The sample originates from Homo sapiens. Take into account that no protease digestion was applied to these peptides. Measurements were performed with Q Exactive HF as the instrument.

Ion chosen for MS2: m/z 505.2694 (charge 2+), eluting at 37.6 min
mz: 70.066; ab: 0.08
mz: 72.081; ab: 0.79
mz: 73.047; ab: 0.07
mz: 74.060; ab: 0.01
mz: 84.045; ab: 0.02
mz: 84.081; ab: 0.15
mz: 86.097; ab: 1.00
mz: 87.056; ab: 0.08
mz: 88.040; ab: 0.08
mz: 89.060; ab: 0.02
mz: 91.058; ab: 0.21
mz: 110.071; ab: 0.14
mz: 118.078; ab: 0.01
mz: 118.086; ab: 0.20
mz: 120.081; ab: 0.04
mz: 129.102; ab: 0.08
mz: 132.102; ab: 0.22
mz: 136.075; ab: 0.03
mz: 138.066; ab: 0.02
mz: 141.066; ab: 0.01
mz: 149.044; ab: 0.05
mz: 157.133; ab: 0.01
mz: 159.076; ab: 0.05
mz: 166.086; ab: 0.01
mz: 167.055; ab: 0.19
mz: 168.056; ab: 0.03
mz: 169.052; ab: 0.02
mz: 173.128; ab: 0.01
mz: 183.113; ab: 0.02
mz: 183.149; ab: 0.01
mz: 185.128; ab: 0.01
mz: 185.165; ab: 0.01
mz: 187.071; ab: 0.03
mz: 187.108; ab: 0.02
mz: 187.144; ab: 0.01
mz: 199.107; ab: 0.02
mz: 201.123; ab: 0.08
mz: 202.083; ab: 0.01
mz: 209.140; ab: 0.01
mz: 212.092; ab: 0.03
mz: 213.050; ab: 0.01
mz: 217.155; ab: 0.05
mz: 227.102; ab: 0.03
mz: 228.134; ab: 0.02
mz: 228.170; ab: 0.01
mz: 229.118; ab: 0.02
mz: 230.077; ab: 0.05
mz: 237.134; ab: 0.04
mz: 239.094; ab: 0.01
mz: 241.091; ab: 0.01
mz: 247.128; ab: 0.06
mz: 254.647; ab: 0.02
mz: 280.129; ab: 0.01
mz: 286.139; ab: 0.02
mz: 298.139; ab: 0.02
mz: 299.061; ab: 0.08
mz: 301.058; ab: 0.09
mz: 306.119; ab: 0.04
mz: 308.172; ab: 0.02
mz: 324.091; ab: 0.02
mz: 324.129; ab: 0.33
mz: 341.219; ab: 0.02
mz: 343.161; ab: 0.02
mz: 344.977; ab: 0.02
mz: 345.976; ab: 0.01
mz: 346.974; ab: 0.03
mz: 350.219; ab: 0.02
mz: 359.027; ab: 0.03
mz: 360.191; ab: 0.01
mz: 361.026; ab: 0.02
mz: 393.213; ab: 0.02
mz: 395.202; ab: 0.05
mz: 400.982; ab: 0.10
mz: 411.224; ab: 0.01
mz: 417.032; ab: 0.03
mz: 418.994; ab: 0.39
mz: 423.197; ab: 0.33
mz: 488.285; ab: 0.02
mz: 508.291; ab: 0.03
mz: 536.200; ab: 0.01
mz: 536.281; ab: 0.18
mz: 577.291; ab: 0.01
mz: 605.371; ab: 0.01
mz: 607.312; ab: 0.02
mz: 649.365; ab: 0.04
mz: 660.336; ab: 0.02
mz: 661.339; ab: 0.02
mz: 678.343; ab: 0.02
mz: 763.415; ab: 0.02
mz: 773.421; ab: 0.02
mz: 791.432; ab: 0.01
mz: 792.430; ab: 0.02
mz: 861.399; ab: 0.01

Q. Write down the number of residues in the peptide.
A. 9 residues in total.

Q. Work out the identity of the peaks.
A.
* 132.102 = y1
* 247.128 = y2
* 187.071 = b2
* 324.129 = b3
* 423.197 = b4
* 536.281 = b5
* 649.365 = b6
* 763.415 = b7
* 229.118 = y2-H2O
* 343.161 = y3-H2O
* 306.119 = b3-H2O
* 88.040 = a1
* 159.076 = a2
* 395.202 = a4
* 202.083 = internal ND-CO
* 209.140 = internal HV-CO
* 228.134 = internal LN
* 230.077 = internal ND
* 237.134 = internal HV
* 308.172 = internal AHV
* 341.219 = internal ILN
* 350.219 = internal HVI
* 72.081 = imm. V
* 86.097 = imm. L/I
* 87.056 = imm. N
* 110.071 = imm. H

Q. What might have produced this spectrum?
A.
  DAHVILNDI, probability 99%

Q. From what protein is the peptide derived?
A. Integrin-linked kinase-associated serine/threonine phosphatase 2C (ILKAP, Q9H0C8), residues 123 to 131.

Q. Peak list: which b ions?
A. b2, b3, b4, b5, b6 and b7.